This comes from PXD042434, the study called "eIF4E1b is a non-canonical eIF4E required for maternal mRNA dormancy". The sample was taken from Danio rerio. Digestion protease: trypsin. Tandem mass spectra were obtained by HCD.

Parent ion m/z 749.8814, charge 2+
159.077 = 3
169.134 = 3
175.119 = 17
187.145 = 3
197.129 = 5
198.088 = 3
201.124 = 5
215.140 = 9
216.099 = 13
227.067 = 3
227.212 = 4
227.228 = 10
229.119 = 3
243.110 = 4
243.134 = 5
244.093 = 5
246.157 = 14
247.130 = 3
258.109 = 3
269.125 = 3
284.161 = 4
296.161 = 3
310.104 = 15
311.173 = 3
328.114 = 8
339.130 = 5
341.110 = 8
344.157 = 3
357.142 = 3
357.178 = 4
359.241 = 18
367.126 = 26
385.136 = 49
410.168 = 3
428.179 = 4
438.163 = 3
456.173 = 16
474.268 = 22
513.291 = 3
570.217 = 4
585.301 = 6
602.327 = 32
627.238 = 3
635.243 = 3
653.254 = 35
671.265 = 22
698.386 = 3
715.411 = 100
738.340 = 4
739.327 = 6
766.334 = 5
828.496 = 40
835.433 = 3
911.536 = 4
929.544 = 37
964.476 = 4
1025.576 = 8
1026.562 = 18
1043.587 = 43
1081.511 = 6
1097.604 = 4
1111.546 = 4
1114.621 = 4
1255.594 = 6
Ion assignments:
ion	m/z
y1	175.119
y2	246.157
y3	359.241
y4	474.268
y5	602.327
y6	715.411
y7	828.496
y8	929.544
y9	1043.587
y10	1114.621
b2	227.067
b3	328.114
b4	385.136
b5	456.173
b6	570.217
b7	671.265
y5-17	585.301
y6-17	698.386
y8-18	911.536
y9-18	1025.576
y9-17	1026.562
y9-18^2	513.291
y10-17	1097.604
b3-18	310.104
b4-18	367.126
b5-18	438.163
b7-18	653.254
b8-18	766.334
a4	357.142
a5	428.179
internal TG	159.077
internal TI-28	187.145
internal TI-18	197.129
internal NT-18	198.088
internal DI-28	201.124
internal TI	215.140
internal NT	216.099
internal DI	229.119
internal GAN	243.110
internal QD	244.093
internal TGAN	344.157
internal LQD	357.178
Sequence: [Gln->pyro-Glu]-QDTGANTILQDIAR
Chance of being right: 99%
Runners-up: n/a
Mods: cyclisation to pyroglutamate on the N-terminus | Formula: C62H103N19O24 | Monoisotopic mass: 1497.7423 Da | Intensity explained: 87% | Bond coverage: 12 of 13 | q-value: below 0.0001 | Observed mass: 1497.748 Da | Order taken from the database: Q1-D2